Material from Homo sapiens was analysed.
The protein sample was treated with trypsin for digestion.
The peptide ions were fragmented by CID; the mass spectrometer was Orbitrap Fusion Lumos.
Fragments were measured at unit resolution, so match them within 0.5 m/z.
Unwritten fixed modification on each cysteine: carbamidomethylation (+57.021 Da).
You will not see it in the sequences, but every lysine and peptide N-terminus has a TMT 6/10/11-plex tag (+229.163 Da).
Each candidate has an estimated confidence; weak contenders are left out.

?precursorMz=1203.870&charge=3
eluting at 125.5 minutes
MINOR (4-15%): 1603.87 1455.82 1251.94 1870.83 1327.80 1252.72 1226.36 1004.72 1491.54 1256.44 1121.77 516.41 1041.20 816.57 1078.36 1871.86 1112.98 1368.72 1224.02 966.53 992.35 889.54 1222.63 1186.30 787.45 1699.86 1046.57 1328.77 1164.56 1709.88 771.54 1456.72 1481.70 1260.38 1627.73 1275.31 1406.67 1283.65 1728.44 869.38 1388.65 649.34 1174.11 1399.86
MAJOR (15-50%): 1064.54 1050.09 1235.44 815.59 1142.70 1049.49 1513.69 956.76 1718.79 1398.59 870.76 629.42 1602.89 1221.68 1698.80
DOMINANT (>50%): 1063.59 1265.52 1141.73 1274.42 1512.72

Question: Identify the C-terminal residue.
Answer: R = arginine.

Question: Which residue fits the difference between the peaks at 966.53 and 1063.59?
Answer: Subtraction gives 97.06, which matches the residue mass of proline (P) (97.05).

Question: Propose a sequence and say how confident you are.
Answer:
1. TGQIWPNDGEGAFHGDADGSFGTPPGYGCAADR (confidence 0.99)

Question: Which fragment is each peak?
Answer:
516.41: b3
629.42: b4
649.34: y6
815.59: b5
816.57: b5 13C
869.38: y8
870.76: b14 2+
956.76: b16 2+
966.53: y9
992.35: b17 2+
1004.72: y20 2+
1046.57: y10-NH3
1049.49: b18 2+
1063.59: y10
1064.54: y10 13C
1078.36: y21 2+ or b19 2+
1121.77: b20 2+
1141.73: b8
1142.70: b8 13C
1164.56: y11
1186.30: b21-H2O 2+
1221.68: y12
1222.63: y12 13C
1224.02: b22 2+
1226.36: y25-H2O 2+
1235.44: y25 2+
1274.42: b23 2+
1283.65: y26-H2O 2+
1327.80: b10
1328.77: b10 13C
1368.72: y13
1399.86: b26 2+
1455.82: b12 or y14
1491.54: y29 2+
1512.72: y15
1513.69: y15 13C
1602.89: b13
1603.87: b13 13C
1627.73: y16
1698.80: y17
1699.86: y17 13C
1870.83: y19
1871.86: y19 13C